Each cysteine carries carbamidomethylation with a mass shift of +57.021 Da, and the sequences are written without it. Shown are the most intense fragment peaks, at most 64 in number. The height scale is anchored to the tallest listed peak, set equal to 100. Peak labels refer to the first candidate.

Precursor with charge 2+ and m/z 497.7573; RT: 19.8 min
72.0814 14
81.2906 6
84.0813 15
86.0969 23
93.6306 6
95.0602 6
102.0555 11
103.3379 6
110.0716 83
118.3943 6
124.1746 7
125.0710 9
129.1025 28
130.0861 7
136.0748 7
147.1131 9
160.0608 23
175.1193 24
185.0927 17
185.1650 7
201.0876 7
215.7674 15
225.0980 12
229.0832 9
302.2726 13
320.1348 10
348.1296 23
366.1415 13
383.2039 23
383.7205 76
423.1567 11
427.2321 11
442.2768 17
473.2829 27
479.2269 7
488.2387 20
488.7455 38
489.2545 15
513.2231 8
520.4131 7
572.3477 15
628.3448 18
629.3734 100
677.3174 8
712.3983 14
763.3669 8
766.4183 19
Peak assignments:
72.0814 Imm-V
110.0716 Imm-H
175.1193 y1
201.0876 a2
225.0980 internal SH
229.0832 b2
348.1296 b3-H2O
366.1415 b3
383.7205 y7++
423.1567 b4
427.2321 y8++
473.2829 y4
488.7455 parent-H2O++
572.3477 y5
629.3734 y6
766.4183 y7
Best match: (+26)-DSHGVAQVR (confidence 85%)
Calculated mass: 993.4992 Da
Precursor mass error: +0.9 ppm
Explained intensity: 56%
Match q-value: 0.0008
Source protein: Small ribosomal subunit protein uS15 (Rps13, P62301)
Residues: 56-64
Species: Mus musculus

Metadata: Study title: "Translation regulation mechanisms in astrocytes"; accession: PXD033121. The origin of the sample is Mus musculus. Proteolysis: trypsin. These are HCD spectra acquired on Q Exactive HF.